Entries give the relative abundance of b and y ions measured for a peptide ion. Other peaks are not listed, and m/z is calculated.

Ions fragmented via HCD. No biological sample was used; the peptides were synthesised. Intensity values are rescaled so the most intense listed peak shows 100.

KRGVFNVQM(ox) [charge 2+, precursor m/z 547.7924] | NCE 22
mz:166.053 | intensity:73 | ann:y1
mz:285.203 | intensity:5 | ann:b2
mz:294.112 | intensity:40 | ann:y2
mz:393.180 | intensity:10 | ann:y3
mz:401.240 | intensity:9 | ann:b7^2
mz:441.293 | intensity:7 | ann:b4
mz:465.269 | intensity:100 | ann:b8^2
mz:588.362 | intensity:12 | ann:b5
mz:654.292 | intensity:5 | ann:y5
mz:702.405 | intensity:20 | ann:b6
mz:801.473 | intensity:75 | ann:b7
mz:810.381 | intensity:5 | ann:y7
mz:929.532 | intensity:80 | ann:b8
mz:966.483 | intensity:7 | ann:y8

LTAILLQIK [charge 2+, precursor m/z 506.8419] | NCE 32
mz:147.113 | intensity:8 | ann:y1
mz:215.139 | intensity:52 | ann:b2
mz:260.197 | intensity:17 | ann:y2
mz:286.176 | intensity:23 | ann:b3
mz:307.715 | intensity:1 | ann:y5^2
mz:364.257 | intensity:4 | ann:y6^2
mz:388.255 | intensity:25 | ann:y3
mz:399.260 | intensity:14 | ann:b4
mz:501.340 | intensity:51 | ann:y4
mz:512.344 | intensity:6 | ann:b5
mz:614.424 | intensity:81 | ann:y5
mz:625.428 | intensity:1 | ann:b6
mz:727.508 | intensity:43 | ann:y6
mz:753.487 | intensity:2 | ann:b7
mz:798.545 | intensity:100 | ann:y7
mz:899.592 | intensity:35 | ann:y8

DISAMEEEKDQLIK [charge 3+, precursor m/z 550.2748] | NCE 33
mz:147.113 | intensity:20 | ann:y1
mz:229.118 | intensity:22 | ann:b2
mz:260.197 | intensity:12 | ann:y2
mz:373.281 | intensity:2 | ann:y3
mz:501.340 | intensity:8 | ann:y4
mz:566.298 | intensity:10 | ann:y9^2
mz:616.366 | intensity:8 | ann:y5
mz:631.818 | intensity:32 | ann:y10^2
mz:667.337 | intensity:18 | ann:y11^2
mz:710.853 | intensity:100 | ann:y12^2
mz:744.461 | intensity:6 | ann:y6
mz:873.504 | intensity:10 | ann:y7
mz:1002.547 | intensity:12 | ann:y8
mz:1131.589 | intensity:12 | ann:y9
mz:1262.630 | intensity:4 | ann:y10

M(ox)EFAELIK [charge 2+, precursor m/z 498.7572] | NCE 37
mz:147.113 | intensity:100 | ann:y1
mz:260.197 | intensity:53 | ann:y2
mz:277.085 | intensity:26 | ann:b2
mz:373.281 | intensity:28 | ann:y3
mz:424.154 | intensity:21 | ann:b3
mz:495.191 | intensity:6 | ann:b4
mz:502.324 | intensity:21 | ann:y4
mz:573.361 | intensity:48 | ann:y5
mz:624.233 | intensity:5 | ann:b5
mz:720.429 | intensity:34 | ann:y6
mz:737.317 | intensity:1 | ann:b6
mz:849.472 | intensity:9 | ann:y7

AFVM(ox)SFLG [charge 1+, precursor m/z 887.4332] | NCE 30
mz:189.123 | intensity:7 | ann:y2
mz:219.113 | intensity:70 | ann:b2
mz:318.181 | intensity:100 | ann:b3
mz:465.217 | intensity:43 | ann:b4
mz:552.249 | intensity:25 | ann:b5
mz:570.259 | intensity:5 | ann:y5
mz:699.317 | intensity:15 | ann:b6
mz:812.401 | intensity:5 | ann:b7